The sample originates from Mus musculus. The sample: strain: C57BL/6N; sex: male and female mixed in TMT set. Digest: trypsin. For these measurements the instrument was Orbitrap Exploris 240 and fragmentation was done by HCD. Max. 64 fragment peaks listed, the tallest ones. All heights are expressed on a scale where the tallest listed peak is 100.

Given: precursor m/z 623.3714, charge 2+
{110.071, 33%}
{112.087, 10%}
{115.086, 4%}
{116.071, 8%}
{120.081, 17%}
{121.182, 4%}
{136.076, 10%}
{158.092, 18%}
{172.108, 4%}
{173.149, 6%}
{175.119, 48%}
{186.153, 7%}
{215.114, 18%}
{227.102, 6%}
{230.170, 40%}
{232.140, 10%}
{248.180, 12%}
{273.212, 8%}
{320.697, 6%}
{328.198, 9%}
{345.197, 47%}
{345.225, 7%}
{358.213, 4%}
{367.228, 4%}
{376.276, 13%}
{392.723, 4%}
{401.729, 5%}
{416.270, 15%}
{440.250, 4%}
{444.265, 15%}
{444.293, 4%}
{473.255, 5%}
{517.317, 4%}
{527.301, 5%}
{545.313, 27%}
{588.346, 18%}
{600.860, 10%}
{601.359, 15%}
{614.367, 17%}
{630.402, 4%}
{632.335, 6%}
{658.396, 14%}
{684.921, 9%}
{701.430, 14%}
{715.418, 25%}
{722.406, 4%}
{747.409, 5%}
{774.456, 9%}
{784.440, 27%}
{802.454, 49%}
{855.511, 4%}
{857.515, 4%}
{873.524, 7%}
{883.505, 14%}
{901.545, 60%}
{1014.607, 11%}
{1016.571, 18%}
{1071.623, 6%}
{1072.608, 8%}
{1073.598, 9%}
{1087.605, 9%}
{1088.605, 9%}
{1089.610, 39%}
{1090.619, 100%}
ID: [+229.1629]-DVTLGSVLGR
P(correct): 99%
Also possible: none found
Modified residues: a TMT 6/10/11-plex tag on the N-terminus; Theoretical neutral mass: 1244.7291 Da; Precursor error: -0.7 ppm; Matched intensity: 56%; Cleavages seen: 9 of 9; Neutral mass: 1244.728 Da
Assignments:
{110.071, 33%} = ?
{112.087, 10%} = immonium R-NH3
{115.086, 4%} = ?
{116.071, 8%} = ?
{120.081, 17%} = ?
{121.182, 4%} = ?
{136.076, 10%} = ?
{158.092, 18%} = y1-NH3
{172.108, 4%} = ?
{173.149, 6%} = ?
{175.119, 48%} = y1
{186.153, 7%} = ?
{215.114, 18%} = y2-NH3
{227.102, 6%} = ?
{230.170, 40%} = intact tag
{232.140, 10%} = y2
{248.180, 12%} = ?
{273.212, 8%} = ?
{320.697, 6%} = ?
{328.198, 9%} = y3-NH3
{345.197, 47%} = b1
{345.225, 7%} = y3
{358.213, 4%} = ?
{367.228, 4%} = ?
{376.276, 13%} = ?
{392.723, 4%} = ?
{401.729, 5%} = ?
{416.270, 15%} = a2
{440.250, 4%} = ?
{444.265, 15%} = b2
{444.293, 4%} = y4
{473.255, 5%} = ?
{517.317, 4%} = a3
{527.301, 5%} = b3-H2O
{545.313, 27%} = b3
{588.346, 18%} = y6
{600.860, 10%} = ?
{601.359, 15%} = ?
{614.367, 17%} = prec-H2O^2+
{630.402, 4%} = a4
{632.335, 6%} = ?
{658.396, 14%} = b4
{684.921, 9%} = ?
{701.430, 14%} = y7
{715.418, 25%} = b5
{722.406, 4%} = ?
{747.409, 5%} = ?
{774.456, 9%} = a6
{784.440, 27%} = b6-H2O
{802.454, 49%} = b6
{855.511, 4%} = ?
{857.515, 4%} = ?
{873.524, 7%} = ?
{883.505, 14%} = b7-H2O
{901.545, 60%} = y9
{1014.607, 11%} = b8
{1016.571, 18%} = ?
{1071.623, 6%} = b9
{1072.608, 8%} = ?
{1073.598, 9%} = ?
{1087.605, 9%} = ?
{1088.605, 9%} = ?
{1089.610, 39%} = ?
{1090.619, 100%} = ?